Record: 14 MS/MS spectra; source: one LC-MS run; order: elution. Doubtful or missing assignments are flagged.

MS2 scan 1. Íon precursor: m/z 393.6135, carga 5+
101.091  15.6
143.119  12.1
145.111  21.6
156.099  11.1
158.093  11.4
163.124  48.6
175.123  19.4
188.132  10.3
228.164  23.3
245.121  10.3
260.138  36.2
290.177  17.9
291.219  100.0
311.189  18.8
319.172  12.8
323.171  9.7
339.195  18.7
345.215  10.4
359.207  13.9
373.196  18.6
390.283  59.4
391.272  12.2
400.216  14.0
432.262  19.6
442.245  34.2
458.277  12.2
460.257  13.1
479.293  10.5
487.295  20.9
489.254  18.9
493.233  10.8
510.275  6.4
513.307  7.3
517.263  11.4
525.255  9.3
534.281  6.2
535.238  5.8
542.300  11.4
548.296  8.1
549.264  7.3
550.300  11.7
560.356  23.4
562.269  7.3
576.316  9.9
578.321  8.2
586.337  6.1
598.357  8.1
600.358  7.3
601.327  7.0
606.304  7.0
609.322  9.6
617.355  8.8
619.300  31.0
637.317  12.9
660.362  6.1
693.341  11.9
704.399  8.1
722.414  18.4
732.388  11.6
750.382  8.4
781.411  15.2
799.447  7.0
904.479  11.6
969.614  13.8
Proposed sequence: no peptide assigned
Measured neutral mass: 1963.031 Da

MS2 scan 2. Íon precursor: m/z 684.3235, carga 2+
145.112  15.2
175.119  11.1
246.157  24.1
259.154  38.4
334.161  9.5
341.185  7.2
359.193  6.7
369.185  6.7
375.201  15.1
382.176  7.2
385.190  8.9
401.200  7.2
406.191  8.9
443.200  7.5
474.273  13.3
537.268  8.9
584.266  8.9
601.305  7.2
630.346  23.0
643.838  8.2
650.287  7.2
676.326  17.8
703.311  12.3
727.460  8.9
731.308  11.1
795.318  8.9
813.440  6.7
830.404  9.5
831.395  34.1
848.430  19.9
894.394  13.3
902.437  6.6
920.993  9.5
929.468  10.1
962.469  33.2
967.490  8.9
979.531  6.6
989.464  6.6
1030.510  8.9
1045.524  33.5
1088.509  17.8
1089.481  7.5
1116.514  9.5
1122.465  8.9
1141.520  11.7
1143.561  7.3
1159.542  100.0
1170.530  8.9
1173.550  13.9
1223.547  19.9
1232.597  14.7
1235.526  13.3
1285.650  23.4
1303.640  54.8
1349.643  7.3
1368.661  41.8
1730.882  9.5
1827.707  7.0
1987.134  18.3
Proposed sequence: unidentified
Measured neutral mass: 1366.632 Da

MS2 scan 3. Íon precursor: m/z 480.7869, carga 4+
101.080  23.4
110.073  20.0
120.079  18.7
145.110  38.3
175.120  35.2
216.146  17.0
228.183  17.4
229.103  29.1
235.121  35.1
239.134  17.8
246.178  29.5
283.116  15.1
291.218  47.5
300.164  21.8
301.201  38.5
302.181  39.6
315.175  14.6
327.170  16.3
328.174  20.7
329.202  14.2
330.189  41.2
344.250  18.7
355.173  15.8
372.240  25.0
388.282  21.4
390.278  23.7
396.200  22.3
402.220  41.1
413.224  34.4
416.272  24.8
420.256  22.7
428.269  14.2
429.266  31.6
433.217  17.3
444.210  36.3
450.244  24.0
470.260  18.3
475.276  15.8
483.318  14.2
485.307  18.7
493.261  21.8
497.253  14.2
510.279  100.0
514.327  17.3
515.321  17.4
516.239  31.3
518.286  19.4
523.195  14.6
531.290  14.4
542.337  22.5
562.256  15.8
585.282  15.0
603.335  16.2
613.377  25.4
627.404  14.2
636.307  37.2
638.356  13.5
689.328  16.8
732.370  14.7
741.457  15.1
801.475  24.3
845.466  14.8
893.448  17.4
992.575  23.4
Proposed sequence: no confident match
Measured neutral mass: 1919.118 Da

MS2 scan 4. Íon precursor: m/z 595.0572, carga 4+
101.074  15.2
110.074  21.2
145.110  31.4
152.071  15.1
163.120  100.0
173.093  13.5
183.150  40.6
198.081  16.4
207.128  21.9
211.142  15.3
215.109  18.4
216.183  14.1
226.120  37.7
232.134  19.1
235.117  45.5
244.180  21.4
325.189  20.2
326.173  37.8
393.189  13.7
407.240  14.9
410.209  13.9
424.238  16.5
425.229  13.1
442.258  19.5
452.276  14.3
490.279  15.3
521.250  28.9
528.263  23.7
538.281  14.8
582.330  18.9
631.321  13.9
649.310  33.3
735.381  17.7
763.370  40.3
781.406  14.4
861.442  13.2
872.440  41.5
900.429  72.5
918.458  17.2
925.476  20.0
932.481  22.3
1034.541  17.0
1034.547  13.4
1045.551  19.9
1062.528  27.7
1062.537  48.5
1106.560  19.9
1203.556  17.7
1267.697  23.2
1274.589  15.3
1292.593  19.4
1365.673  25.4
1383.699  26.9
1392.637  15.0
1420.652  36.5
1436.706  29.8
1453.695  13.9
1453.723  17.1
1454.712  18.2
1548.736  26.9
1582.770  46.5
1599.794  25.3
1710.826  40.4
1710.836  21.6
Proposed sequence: not identified
Measured neutral mass: 2376.200 Da

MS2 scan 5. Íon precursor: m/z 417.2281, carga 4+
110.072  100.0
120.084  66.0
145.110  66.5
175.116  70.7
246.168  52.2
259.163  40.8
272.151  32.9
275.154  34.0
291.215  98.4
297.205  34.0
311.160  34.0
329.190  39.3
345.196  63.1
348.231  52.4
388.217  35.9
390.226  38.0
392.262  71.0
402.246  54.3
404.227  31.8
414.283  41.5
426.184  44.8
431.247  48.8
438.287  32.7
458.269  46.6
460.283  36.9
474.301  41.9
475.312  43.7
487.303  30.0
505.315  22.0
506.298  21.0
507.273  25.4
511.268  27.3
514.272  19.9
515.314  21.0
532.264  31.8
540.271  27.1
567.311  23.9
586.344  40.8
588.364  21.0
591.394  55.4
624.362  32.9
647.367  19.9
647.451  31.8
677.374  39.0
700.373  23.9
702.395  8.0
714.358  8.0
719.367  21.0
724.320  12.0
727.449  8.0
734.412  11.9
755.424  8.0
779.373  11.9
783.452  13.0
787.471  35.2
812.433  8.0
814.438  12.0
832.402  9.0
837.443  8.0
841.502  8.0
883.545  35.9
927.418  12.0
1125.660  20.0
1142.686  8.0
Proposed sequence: not identified
Measured neutral mass: 1664.883 Da

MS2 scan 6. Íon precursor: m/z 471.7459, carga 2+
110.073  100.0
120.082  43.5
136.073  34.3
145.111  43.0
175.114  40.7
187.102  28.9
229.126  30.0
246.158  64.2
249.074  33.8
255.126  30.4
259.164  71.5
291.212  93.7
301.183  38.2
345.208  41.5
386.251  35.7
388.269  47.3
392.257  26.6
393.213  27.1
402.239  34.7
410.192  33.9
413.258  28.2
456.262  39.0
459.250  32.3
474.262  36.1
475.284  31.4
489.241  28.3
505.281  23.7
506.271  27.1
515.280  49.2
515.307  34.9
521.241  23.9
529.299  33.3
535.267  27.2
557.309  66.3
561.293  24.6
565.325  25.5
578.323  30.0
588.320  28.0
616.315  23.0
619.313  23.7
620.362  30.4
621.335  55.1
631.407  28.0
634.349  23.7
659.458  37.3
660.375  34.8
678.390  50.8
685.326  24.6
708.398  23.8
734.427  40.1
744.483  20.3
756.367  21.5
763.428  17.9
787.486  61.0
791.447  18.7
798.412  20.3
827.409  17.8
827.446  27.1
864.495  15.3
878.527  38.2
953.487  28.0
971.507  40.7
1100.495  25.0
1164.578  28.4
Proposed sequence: [+144.1021]-TAHADGAR
Confidence: outside chance
Measured neutral mass: 941.477 Da
Annotated peaks:
110.07 → imm. H
246.16 → b1
229.13 → y2-NH3
489.24 → y5

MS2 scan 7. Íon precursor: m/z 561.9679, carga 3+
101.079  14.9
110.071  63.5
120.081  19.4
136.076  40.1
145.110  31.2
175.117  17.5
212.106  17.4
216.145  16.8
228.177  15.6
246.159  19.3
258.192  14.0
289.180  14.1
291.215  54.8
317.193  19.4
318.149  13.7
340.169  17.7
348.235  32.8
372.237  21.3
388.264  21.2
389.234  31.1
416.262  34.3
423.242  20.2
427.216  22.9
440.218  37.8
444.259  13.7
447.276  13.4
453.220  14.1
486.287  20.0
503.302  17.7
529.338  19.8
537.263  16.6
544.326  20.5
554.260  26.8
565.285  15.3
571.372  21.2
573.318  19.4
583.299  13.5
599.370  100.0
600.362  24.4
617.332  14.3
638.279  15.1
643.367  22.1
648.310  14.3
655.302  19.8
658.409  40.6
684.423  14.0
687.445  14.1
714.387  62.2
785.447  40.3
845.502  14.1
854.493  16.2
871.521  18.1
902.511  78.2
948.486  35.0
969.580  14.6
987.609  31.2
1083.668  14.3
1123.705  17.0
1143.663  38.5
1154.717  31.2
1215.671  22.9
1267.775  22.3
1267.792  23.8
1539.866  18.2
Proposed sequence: no reliable match
Measured neutral mass: 1682.882 Da

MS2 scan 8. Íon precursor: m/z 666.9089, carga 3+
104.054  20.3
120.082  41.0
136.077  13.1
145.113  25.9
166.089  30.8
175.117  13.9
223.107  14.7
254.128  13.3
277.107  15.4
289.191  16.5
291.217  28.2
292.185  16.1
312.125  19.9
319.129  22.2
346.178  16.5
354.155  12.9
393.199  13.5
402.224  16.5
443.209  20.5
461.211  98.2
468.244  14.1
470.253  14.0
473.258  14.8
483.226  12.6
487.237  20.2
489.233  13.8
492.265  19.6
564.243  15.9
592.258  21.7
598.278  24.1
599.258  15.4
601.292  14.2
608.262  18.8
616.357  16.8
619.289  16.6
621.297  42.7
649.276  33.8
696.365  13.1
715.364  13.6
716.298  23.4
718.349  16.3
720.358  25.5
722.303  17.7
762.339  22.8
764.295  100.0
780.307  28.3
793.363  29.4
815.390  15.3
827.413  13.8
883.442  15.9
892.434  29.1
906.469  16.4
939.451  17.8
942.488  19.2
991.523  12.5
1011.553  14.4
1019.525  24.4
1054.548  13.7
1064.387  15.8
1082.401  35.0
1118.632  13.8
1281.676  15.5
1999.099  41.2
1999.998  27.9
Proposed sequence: [+144.1021]-SGGDMGDM[+15.9949]GGGMGGM[+15.9949]GGMGGF
Confidence: outside chance
Next best: [+144.1021]-SGGDMGDM[+15.9949]GGGMGGMGGM[+15.9949]GGF - outside chance; [+144.1021]-SGGDMGDM[+15.9949]GGGM[+15.9949]GGMGGMGGF - outside chance
Measured neutral mass: 1997.705 Da
Annotated peaks under the best match:
764.30 → b7
461.21 → b4
120.08 → imm. F
1082.40 → b11
649.28 → b6
166.09 → y1
592.26 → b5
443.21 → b4-H2O
104.05 → imm. M
346.18 → b3
1064.39 → b11-H2O
223.11 → y2

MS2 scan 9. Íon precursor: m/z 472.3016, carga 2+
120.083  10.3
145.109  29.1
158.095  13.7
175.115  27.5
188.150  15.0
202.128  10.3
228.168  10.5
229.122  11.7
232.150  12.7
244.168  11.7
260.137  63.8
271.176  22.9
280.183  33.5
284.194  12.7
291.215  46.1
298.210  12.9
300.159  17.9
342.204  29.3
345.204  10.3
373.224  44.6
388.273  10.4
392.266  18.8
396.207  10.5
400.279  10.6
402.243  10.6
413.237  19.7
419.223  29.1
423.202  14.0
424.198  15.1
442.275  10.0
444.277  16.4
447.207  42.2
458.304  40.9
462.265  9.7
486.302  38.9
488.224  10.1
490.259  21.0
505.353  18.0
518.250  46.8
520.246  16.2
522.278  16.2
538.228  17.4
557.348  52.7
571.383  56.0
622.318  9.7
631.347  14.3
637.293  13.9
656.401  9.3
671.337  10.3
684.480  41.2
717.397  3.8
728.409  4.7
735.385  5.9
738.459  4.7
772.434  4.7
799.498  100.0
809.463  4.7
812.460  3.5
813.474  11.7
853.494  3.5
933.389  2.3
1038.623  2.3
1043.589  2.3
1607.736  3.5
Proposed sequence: [+144.1021]-DLLAVLR
Confidence: favoured
Measured neutral mass: 942.589 Da
Annotated peaks:
260.14 → b1
571.38 → y5
557.35 → b4
373.22 → b2
684.48 → y6
458.30 → y4
486.30 → b3
145.11 → whole tag
271.18 → y2-NH3
158.10 → y1-NH3
298.21 → internal-LLA
284.19 → internal-LAV
656.40 → b5

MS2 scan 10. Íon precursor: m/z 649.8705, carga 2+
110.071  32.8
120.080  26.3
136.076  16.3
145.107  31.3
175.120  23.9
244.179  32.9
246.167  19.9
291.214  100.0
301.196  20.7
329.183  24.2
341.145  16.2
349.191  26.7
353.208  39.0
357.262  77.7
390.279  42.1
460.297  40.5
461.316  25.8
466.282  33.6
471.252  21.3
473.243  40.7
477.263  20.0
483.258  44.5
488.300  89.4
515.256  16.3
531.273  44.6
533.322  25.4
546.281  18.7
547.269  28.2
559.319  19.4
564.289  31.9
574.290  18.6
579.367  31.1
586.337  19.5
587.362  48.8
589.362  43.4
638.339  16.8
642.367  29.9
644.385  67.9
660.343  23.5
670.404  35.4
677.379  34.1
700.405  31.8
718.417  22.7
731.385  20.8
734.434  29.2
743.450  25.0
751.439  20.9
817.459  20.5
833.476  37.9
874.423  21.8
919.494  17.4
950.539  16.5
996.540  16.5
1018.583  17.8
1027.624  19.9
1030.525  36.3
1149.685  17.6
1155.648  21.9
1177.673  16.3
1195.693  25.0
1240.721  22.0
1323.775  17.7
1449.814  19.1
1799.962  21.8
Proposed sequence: no reliable match
Measured neutral mass: 1297.726 Da

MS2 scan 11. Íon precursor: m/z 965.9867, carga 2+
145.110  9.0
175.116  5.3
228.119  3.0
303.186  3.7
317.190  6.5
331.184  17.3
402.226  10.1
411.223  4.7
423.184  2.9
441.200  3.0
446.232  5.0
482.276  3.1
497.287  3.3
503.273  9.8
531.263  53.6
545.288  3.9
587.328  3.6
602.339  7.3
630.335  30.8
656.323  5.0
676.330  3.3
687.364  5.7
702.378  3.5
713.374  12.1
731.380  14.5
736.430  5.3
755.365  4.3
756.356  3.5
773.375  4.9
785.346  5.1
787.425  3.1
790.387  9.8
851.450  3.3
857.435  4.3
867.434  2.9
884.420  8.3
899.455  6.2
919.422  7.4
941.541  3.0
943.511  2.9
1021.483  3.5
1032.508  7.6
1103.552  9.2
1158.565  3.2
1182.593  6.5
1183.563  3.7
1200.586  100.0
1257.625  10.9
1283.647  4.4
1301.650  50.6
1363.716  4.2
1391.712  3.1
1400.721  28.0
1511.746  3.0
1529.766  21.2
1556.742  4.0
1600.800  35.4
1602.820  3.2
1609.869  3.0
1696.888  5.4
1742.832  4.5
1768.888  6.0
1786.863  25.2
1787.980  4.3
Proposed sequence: [+144.1021]-WAEVTPALENMVEAAR
Confidence: secure
Elemental formula: C82[13C]3H135N22[15N]O26S
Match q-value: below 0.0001
Measured neutral mass: 1929.959 Da
Annotated peaks:
1200.59 → y11
531.26 → b3
1301.65 → y12
1600.80 → y15
630.34 → b4
1400.72 → y13
1529.77 → y14
331.18 → b1
731.38 → b5
713.37 → b5-H2O
402.23 → b2
790.39 → y7
503.27 → a3
1103.55 → y10
145.11 → whole tag
1032.51 → y9
919.42 → y8
602.34 → a4
317.19 → y3
1182.59 → y11-H2O
899.46 → b7
175.12 → y1
446.23 → y4
773.38 → y7-NH3
411.22 → internal-PALE
1283.65 → y12-H2O
1183.56 → y11-NH3
303.19 → a1
676.33 → y6
1511.75 → y14-H2O

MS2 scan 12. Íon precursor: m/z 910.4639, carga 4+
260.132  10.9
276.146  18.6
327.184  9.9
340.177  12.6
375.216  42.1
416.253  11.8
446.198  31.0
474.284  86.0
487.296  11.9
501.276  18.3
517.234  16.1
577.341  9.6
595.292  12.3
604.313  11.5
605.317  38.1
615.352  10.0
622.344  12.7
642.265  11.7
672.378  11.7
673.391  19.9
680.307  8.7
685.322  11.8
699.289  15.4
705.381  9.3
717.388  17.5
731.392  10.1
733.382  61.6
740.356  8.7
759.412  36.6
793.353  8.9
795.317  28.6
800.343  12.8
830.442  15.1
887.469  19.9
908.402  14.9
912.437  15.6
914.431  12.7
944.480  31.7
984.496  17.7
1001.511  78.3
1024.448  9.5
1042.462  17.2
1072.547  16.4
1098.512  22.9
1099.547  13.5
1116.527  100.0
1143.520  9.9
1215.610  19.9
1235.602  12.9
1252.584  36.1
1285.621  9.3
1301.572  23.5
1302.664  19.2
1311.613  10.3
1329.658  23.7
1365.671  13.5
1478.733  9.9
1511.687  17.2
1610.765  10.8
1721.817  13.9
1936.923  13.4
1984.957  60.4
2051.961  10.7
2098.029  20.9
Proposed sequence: no confident match
Measured neutral mass: 3637.826 Da

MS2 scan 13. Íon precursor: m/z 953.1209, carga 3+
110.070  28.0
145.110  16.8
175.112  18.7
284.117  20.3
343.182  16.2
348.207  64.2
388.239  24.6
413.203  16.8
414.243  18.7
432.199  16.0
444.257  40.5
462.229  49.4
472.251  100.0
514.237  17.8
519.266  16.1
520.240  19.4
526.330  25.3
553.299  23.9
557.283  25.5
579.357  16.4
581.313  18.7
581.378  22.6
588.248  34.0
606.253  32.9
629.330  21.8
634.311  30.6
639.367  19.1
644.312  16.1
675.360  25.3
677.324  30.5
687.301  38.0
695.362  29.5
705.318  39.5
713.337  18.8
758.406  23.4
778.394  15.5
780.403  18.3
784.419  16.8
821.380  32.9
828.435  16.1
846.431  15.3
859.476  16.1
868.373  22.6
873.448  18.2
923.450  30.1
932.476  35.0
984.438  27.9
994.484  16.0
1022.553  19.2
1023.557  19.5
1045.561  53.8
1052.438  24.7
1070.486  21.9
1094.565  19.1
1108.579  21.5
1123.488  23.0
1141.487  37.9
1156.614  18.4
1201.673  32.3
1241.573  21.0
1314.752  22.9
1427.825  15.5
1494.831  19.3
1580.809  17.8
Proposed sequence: no peptide assigned
Measured neutral mass: 2856.341 Da

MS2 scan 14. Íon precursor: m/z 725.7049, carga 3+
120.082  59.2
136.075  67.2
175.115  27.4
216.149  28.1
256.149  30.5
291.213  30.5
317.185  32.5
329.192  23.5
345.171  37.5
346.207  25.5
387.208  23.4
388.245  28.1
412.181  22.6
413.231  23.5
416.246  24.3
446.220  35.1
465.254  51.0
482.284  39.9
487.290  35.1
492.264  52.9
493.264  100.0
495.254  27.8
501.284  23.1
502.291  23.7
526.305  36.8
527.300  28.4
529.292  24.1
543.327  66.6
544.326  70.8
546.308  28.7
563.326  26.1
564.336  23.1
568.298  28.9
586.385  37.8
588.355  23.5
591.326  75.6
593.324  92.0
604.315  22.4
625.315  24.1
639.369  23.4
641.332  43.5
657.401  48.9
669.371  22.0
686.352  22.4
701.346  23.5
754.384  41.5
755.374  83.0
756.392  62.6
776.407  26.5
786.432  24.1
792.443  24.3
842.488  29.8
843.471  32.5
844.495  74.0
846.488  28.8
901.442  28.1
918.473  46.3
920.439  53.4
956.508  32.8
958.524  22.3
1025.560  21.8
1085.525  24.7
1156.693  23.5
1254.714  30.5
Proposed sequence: unidentified
Measured neutral mass: 2174.093 Da

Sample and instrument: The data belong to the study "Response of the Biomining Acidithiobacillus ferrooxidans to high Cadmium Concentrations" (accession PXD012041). The specimen is from Acidithiobacillus ferrooxidans ATCC 53993. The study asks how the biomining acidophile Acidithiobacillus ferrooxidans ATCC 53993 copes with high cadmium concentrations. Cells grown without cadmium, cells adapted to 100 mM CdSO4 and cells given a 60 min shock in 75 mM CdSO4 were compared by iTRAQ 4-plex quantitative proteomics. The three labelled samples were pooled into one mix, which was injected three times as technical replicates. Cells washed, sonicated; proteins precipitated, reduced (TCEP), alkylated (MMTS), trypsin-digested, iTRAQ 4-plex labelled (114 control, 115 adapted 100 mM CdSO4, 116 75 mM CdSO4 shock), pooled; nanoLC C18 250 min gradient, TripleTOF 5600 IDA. Proteolytic enzyme: trypsin. Source instrument: TripleTOF 5600.